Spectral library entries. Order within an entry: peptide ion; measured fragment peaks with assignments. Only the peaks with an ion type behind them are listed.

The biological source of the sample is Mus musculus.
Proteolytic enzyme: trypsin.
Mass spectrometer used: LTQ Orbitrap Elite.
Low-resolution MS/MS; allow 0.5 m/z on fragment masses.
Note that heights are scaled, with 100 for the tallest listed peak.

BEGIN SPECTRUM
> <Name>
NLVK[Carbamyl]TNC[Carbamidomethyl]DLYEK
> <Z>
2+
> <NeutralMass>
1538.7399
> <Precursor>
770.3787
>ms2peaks
228.2 = 13 b2
276.2 = 12 y2
327.3 = 48 b3
439.3 = 19 y3
440.2 = 4 y3 isotope
498.4 = 13 b4
656.9 = 25 y10^2+
667.5 = 10 y5
827.6 = 11 y6
941.6 = 26 y7
942.7 = 14 y7 isotope
1042.4 = 100 y8
1083.7 = 4 b9-H2O
1084.7 = 8 b9-NH3
1195.7 = 5 y9-H2O
1213.7 = 61 y9
1214.8 = 14 y9 isotope
1295.6 = 11 y10-NH3
1312.8 = 11 y10
1313.7 = 9 y10 isotope
1376.7 = 6 b11-NH3
END SPECTRUM
Assignment confidence: probable, 90%